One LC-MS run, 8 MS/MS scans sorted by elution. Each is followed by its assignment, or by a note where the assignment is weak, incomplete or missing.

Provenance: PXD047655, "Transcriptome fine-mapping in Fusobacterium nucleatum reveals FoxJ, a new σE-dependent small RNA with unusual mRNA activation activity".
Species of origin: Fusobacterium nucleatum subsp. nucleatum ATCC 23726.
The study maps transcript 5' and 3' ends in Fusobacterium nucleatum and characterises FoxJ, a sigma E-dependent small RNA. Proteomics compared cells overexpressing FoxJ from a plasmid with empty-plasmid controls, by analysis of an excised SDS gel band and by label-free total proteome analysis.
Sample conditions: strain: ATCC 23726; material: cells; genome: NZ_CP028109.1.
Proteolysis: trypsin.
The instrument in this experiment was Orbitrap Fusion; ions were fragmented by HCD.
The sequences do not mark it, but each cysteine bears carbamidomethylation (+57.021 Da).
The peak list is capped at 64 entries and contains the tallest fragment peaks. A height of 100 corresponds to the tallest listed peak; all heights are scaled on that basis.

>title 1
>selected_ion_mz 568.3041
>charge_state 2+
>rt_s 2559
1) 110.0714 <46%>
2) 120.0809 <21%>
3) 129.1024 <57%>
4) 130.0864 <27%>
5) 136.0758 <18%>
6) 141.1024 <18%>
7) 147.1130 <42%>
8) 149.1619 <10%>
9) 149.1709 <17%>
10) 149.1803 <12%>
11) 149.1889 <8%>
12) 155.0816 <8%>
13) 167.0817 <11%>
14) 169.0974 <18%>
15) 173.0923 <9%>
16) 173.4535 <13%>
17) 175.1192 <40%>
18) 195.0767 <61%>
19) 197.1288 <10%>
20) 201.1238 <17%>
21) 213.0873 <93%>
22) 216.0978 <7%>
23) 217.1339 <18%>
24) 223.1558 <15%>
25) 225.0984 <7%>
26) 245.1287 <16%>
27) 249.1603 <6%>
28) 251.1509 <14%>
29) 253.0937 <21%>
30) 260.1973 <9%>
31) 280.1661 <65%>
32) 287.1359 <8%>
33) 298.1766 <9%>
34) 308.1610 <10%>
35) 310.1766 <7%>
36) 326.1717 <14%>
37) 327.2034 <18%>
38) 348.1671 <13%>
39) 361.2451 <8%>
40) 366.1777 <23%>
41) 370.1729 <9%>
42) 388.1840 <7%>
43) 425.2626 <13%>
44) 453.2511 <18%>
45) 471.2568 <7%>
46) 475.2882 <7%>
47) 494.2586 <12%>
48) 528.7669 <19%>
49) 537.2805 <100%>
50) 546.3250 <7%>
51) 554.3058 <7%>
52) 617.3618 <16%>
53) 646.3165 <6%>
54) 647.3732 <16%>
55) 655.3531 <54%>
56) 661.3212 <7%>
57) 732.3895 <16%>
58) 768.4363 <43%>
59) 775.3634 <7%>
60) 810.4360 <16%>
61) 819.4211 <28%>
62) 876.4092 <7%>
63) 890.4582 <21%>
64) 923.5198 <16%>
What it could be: {"NTKHMYTLK": "50%"}
Peak assignments:
147.1130  y1
260.1973  y2
361.2451  y3
655.3531  y5
216.0978  b2
775.3634  b6
388.1840  b6++
876.4092  b7
129.1024  y1-H2O
130.0864  y1-NH3
110.0714  imm(H)
136.0758  imm(Y)

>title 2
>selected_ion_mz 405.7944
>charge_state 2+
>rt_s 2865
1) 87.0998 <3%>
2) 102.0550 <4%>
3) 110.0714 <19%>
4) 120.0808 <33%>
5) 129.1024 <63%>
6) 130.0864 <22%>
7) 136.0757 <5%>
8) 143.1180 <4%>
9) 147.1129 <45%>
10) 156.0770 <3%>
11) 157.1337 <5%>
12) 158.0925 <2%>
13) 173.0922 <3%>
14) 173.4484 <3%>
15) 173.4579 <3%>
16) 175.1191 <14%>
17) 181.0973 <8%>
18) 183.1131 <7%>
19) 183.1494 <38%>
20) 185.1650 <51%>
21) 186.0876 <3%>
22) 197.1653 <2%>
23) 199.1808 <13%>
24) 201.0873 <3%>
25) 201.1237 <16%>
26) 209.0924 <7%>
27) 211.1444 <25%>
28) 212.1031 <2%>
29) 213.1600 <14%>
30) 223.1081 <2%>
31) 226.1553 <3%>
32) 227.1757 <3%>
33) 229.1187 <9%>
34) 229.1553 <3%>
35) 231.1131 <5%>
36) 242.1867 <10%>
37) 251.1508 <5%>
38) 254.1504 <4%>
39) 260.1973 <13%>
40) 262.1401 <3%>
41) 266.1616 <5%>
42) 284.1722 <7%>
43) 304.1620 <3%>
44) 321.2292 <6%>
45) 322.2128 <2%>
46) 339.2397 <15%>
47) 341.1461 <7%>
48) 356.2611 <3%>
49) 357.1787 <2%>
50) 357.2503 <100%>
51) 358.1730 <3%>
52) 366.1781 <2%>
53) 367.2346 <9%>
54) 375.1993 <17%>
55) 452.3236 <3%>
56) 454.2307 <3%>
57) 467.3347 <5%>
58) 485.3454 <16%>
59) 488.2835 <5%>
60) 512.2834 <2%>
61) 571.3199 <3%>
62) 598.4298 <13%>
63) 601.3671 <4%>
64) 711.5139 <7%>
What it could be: {"VLLKPIK": "98%"}
Molecular formula: C40H75N9O8
Precursor error: +0.5 ppm
Intensity explained: 53%
Peak assignments:
147.1129  y1
260.1973  y2
357.2503  y3
485.3454  y4
598.4298  y5
711.5139  y6
356.2611  y6++
213.1600  b2
129.1024  y1-H2O
130.0864  y1-NH3
242.1867  y2-H2O
339.2397  y3-H2O
467.3347  y4-H2O
185.1650  a2
452.3236  int(LLKP)

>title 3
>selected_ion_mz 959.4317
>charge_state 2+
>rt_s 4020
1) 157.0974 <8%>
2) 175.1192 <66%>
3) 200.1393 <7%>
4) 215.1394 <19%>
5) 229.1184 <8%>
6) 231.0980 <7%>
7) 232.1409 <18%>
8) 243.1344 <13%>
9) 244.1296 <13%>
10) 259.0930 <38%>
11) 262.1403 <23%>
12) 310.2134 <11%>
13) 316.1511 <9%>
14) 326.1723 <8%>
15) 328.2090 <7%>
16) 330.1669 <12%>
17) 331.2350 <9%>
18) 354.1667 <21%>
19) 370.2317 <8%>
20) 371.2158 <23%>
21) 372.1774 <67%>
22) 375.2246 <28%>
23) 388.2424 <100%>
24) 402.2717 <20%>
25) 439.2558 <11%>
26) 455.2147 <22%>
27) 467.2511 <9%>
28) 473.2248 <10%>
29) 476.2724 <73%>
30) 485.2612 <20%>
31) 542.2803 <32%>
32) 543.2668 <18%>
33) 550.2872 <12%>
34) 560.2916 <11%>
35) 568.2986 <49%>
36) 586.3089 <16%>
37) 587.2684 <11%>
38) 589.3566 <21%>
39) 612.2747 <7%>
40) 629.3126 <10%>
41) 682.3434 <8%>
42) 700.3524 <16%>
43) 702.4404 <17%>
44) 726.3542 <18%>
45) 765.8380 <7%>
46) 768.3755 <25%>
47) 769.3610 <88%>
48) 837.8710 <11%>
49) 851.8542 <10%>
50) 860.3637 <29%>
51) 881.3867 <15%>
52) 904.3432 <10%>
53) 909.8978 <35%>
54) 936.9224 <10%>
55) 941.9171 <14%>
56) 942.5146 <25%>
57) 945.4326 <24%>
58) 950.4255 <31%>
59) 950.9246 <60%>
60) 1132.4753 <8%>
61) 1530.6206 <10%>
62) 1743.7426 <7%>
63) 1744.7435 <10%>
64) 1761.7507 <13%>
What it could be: no reliable match

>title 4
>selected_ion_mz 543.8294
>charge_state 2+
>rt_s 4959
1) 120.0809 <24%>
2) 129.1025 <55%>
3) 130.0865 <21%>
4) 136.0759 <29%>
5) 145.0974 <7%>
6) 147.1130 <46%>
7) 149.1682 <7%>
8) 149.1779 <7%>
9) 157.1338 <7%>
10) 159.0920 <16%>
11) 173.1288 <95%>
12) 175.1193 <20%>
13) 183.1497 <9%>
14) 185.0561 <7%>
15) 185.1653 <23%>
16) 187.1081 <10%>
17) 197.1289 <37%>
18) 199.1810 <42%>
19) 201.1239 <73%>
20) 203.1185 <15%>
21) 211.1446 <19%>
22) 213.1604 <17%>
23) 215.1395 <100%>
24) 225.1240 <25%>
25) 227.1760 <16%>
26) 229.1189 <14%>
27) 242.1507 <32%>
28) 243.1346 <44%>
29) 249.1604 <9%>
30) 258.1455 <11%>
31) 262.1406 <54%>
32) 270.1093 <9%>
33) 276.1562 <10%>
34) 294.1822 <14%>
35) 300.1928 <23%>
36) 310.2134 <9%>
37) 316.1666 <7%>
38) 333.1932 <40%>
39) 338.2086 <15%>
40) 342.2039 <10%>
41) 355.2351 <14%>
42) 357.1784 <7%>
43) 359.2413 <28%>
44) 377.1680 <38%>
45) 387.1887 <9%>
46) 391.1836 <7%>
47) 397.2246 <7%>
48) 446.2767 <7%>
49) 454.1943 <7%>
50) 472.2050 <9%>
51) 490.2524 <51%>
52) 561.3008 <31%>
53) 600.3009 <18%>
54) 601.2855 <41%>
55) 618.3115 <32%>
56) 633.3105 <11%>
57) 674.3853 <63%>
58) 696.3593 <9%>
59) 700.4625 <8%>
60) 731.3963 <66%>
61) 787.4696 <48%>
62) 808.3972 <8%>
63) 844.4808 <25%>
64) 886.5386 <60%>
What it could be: {"TVVIISDALR": "95%"}
Molecular formula: C48H87N13O15
Precursor error: -0.2 ppm
Intensity explained: 28%
Peak assignments:
175.1193  y1
359.2413  y3
561.3008  y5
674.3853  y6
787.4696  y7
886.5386  y8
201.1239  b2
300.1928  b3
173.1288  a2
387.1887  int(ISDA)

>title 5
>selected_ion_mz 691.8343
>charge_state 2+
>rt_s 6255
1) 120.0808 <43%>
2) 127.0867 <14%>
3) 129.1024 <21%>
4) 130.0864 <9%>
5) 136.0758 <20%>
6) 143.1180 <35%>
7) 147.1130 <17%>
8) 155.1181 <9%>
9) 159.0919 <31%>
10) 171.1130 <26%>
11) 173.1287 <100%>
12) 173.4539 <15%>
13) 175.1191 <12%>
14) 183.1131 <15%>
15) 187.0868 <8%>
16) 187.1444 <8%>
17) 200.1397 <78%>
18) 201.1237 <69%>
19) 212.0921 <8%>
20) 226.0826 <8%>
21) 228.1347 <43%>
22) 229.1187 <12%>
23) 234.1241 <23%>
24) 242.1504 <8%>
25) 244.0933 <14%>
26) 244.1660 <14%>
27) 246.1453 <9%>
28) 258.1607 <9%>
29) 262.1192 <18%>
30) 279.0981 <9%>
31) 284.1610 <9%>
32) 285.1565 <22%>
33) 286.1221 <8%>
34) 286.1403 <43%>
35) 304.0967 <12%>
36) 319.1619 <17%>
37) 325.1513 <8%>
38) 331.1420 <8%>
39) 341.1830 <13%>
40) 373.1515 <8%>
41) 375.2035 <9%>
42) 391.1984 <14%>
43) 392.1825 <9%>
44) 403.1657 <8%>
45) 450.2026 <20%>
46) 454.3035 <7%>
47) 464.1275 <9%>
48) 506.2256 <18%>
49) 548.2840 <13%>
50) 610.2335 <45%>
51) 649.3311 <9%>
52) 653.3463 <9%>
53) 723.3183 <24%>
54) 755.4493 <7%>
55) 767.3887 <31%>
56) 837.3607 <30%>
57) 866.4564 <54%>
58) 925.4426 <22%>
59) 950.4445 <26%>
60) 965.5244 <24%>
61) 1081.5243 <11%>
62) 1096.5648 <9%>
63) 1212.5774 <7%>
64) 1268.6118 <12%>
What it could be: {"GLNFLNICMGDK isolated at M+1": "90%"}
Molecular formula: C59H96N16O18S2
Intensity explained: 29%
Peak assignments:
147.1130  y1
319.1619  y3
450.2026  y4
610.2335  y5
723.3183  y6
837.3607  y7
950.4445  y8
171.1130  b2
285.1565  b3
129.1024  y1-H2O
130.0864  y1-NH3
143.1180  a2
304.0967  int(MGD)
375.2035  int(LNF)
464.1275  int(CMGD)
120.0808  imm(F)
Probably co-isolated: IGDMVVNSLMFR (2+), giving y1 175.1191, b3 286.1403, y5 653.3463, y6 767.3887, y7 866.4564, y8 965.5244, y9 1096.5648, y11 1268.6118

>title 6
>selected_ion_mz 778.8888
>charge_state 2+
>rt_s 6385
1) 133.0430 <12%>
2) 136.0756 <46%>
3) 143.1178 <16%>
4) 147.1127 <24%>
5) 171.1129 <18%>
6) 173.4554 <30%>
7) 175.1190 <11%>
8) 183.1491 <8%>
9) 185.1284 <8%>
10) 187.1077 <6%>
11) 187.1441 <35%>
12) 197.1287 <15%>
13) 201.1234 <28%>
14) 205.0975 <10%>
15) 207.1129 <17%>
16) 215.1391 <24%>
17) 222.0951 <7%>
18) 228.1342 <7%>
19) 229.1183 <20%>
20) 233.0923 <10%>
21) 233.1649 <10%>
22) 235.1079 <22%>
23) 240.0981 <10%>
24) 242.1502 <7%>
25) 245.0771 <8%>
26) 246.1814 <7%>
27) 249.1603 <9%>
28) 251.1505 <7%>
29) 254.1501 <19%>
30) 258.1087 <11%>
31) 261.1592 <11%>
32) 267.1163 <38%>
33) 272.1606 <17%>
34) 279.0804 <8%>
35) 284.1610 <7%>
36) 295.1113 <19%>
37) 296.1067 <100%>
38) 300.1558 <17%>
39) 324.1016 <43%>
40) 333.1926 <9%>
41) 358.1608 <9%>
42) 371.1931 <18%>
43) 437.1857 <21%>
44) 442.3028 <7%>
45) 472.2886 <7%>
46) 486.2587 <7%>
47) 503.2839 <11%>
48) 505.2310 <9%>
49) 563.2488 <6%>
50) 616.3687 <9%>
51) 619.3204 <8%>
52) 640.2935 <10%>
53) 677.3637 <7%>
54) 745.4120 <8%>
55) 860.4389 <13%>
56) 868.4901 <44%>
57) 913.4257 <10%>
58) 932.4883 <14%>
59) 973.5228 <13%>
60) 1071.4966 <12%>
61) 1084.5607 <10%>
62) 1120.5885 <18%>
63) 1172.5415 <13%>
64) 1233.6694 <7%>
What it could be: {"CYIFLDEIQEVK": "99%"}
Molecular formula: C71H109N15O22S
Precursor error: +2.4 ppm
Intensity explained: 37%
Peak assignments:
147.1127  y1
246.1814  y2
503.2839  y4
616.3687  y5
745.4120  y6
860.4389  y7
973.5228  y8
1120.5885  y9
1233.6694  y10
324.1016  b2
437.1857  b3
486.2587  y4-NH3
133.0430  a1
296.1067  a2
358.1608  int(LDE)
371.1931  int(EIQ)
505.2310  int(FLDE)
136.0756  imm(Y)

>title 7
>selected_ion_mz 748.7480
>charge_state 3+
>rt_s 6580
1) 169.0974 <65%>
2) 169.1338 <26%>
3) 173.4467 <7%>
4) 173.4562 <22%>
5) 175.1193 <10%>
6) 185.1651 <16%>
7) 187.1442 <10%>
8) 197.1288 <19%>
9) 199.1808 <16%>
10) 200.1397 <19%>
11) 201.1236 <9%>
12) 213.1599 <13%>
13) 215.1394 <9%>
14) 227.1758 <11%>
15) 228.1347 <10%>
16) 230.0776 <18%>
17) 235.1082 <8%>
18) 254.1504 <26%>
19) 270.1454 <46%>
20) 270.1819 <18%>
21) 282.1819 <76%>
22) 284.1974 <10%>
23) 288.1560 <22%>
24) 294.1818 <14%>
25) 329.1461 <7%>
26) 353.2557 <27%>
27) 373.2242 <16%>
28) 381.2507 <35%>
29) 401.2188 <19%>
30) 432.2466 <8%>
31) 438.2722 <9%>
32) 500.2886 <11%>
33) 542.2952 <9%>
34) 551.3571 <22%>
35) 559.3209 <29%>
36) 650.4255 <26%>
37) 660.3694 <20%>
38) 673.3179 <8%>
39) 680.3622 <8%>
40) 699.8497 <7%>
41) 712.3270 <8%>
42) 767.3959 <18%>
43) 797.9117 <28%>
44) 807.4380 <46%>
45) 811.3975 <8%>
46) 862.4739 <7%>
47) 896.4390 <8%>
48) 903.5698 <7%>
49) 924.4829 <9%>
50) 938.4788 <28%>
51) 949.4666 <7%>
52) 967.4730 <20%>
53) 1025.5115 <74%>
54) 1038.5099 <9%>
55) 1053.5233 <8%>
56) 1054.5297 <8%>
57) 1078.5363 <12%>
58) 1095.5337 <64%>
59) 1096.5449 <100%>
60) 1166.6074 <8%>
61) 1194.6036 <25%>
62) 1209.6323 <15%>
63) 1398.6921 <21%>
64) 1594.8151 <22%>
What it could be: unassigned

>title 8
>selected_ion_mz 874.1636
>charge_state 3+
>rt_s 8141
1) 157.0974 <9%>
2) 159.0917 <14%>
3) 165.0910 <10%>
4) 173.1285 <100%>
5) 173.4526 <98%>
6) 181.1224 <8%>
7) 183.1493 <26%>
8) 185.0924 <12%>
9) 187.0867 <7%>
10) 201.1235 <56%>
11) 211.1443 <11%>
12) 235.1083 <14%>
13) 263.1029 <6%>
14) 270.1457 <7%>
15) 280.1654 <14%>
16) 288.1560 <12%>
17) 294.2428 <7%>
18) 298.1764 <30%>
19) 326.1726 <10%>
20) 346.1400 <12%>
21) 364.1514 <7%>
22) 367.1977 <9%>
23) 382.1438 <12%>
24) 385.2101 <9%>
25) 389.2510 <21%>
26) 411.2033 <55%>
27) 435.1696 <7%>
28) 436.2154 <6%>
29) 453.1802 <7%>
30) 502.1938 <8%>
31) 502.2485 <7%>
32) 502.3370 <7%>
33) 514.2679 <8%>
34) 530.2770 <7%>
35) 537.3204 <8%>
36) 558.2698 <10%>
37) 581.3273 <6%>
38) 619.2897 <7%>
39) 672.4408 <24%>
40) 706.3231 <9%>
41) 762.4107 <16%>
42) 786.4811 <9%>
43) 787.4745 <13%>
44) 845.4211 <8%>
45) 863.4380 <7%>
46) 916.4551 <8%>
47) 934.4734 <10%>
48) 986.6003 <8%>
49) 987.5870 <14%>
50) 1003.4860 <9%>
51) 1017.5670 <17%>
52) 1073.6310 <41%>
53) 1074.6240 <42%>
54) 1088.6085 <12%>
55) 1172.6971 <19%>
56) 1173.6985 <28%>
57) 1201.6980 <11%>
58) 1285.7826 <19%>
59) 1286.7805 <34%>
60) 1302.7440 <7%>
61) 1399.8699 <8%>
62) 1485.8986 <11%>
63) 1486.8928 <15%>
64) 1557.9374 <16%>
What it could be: unknown
Seems to contain ions of: SISPLSMYALASILVSSLNGLINKK (3+), giving b2 201.1235, b3 288.1560, b4 385.2101, y3 389.2510, y4 502.3370, y6 672.4408, y7 786.4811, y9 986.6003, y10 1073.6310, y11 1172.6971, y12 1285.7826, y14 1485.8986